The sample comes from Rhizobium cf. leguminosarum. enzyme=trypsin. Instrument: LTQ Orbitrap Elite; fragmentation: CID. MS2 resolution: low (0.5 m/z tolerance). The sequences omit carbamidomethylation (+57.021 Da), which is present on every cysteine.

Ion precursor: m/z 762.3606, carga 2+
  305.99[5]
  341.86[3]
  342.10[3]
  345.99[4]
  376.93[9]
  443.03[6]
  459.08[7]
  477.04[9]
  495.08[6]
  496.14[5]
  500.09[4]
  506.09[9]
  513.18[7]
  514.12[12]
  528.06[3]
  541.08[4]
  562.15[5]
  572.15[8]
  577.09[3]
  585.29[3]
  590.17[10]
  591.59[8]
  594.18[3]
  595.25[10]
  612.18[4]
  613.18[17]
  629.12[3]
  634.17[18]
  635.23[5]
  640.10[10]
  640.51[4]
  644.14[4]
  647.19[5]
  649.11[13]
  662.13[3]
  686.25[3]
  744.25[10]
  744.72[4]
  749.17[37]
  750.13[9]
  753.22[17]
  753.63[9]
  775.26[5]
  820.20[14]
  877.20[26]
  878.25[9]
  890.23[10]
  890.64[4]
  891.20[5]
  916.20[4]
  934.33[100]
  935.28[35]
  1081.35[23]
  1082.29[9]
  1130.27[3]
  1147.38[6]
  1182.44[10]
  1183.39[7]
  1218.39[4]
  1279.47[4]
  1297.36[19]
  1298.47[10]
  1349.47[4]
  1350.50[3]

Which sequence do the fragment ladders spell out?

The 2+ precursor ion, m/z 762.3606, has neutral mass 1522.707 Da.

From the C-terminus, the y series, with water plus one proton (19.018) as its origin:
y2 305.99: +286.97 = a gap, perhaps M + R, or T + W
y3 376.93: +70.94 = A
y4 506.09: +129.16 = E
y5 577.09: +71.00 = A
y6 634.17: +57.08 = G
y7 749.17: +115.00 = D
y8 820.20: +71.03 = A
y9 877.20: +57.00 = G
y10 934.33: +57.13 = G
y11 1081.35: +147.02 = F
y12 1182.44: +101.09 = T
y13 1297.36: +114.92 = D
Delta mass, final y ion to intact peptide (MH+): 226.35 = a gap, perhaps E + P, or L/I + L/I

Beginning at a proton (1.007), read the b ions from the N-terminus:
b ion 342.10: +341.09 = an open gap
b ion 443.03: +100.93 = T
b ion 590.17: +147.14 = F
b ion 647.19: +57.02 = G
b ion 775.26: +128.07 = a gap, perhaps K/Q, or A + G
b ion 890.23: +114.97 = D
b ion 1147.38: +257.15 = a gap, perhaps A + W, or C(+57.02) + P, or E + K/Q, or R + T
b ion 1218.39: +71.01 = A
b ion 1349.47: +131.08 = M
What is left from the last b ion to MH+ less water: 156.23 = R

The steps fix (226.35 Da)DTFGGADGAEAMR, where a mass stands for residues that they leave open.

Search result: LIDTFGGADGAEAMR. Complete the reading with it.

226.35 Da is LI, whose residues add up to 226.168.
The whole peptide comes to 1522.709 Da, against 1522.707 measured.

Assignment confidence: 99%
Explained peaks: 305.99 y2, 376.93 y3, 506.09 y4, 577.09 y5, 634.17 y6, 749.17 y7, 820.20 y8, 877.20 y9, 934.33 y10, 1081.35 y11, 541.08 y11^2, 1182.44 y12, 591.59 y12^2, 1297.36 y13, 649.11 y13^2, 342.10 b3, 443.03 b4, 590.17 b5, 647.19 b6, 775.26 b8, 890.23 b9, 1147.38 b12, 1218.39 b13, 1349.47 b14, 916.20 y10-H2O, 1279.47 y13-H2O, 640.10 y13-H2O^2, 572.15 b5-H2O, 629.12 b6-H2O, 686.25 b7-H2O, 562.15 a5, 753.22 prec-H2O^2, 635.23 y6 iso1, 750.13 y7 iso1, 878.25 y9 iso1, 935.28 y10 iso1, 1082.29 y11 iso1, 1183.39 y12 iso1, 1298.47 y13 iso1, 1350.50 b14 iso1